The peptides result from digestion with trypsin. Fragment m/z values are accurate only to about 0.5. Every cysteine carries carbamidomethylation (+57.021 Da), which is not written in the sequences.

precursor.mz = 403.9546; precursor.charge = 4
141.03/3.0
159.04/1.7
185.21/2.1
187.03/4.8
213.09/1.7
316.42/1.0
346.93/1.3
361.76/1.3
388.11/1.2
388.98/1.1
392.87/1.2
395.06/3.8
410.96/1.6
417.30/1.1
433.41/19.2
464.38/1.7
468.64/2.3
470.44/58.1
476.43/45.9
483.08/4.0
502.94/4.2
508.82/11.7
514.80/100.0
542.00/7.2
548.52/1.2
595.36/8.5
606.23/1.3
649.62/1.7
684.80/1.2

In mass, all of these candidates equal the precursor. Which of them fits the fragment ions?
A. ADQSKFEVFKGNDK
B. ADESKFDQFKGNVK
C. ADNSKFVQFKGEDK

Answer: B
Looking at matched b and y ions, we get 9 for A, 14 for B and 6 for C.

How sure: 99%
Marked peaks:
y8²⁺: 468.64
y9²⁺: 542.00
y11³⁺: 433.41
y12³⁺: 476.43
y13³⁺: 514.80
b2: 187.03
y12-H2O³⁺: 470.44
y13-H2O³⁺: 508.82